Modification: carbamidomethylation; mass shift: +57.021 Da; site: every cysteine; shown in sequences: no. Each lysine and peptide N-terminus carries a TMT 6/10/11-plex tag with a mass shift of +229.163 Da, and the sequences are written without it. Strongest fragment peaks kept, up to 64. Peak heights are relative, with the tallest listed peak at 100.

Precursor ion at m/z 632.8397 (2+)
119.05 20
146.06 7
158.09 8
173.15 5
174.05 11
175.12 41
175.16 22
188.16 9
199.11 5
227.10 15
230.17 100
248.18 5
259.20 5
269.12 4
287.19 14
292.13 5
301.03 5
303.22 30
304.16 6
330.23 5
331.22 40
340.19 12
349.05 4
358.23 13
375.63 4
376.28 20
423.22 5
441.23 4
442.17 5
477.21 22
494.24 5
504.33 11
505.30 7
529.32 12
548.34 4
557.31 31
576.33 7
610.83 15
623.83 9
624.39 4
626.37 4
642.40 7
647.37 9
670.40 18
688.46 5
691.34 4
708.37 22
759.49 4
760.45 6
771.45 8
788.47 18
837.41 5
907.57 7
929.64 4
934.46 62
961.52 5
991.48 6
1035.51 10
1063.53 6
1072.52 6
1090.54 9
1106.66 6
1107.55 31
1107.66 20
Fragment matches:
- y1-NH3, 158.09
- y1, 175.12
- internal-PE-CO, 199.11
- internal-PE, 227.10
- cleaved tag, 230.17
- internal-TW[Trp->Kynurenin], 292.13
- a1, 303.22
- y2, 304.16
- b1, 331.22
- internal-PEL, 340.19
- internal-PELT, 441.23
- y3-NH3, 477.21
- y3, 494.24
- a3, 529.32
- b3, 557.31
- prec-H2O++, 623.83
- a4, 642.40
- b4, 670.40
- y5-NH3, 691.34
- y5, 708.37
- b5, 771.45
- y6, 837.41
- y7, 934.46
- b6, 961.52
Best match: TPELTW[Trp->Kynurenin]ER - highly likely, 90%
Modified residues: oxidation to kynurenine on W6; Formula: C53[13C]4H90N13[15N]O18; Precursor mass error: -1.1 ppm; Bonds covered: 7 of 7; Measured neutral mass: 1263.665 Da; Stretches of unproven order: none

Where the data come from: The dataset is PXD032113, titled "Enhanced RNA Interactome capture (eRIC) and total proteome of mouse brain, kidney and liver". Biological source: Mus musculus. Recorded for this sample: strain: C57BL/6J; genotype: wild type. The digest was prepared with trypsin. Measurements were performed with Orbitrap Fusion Lumos as the instrument.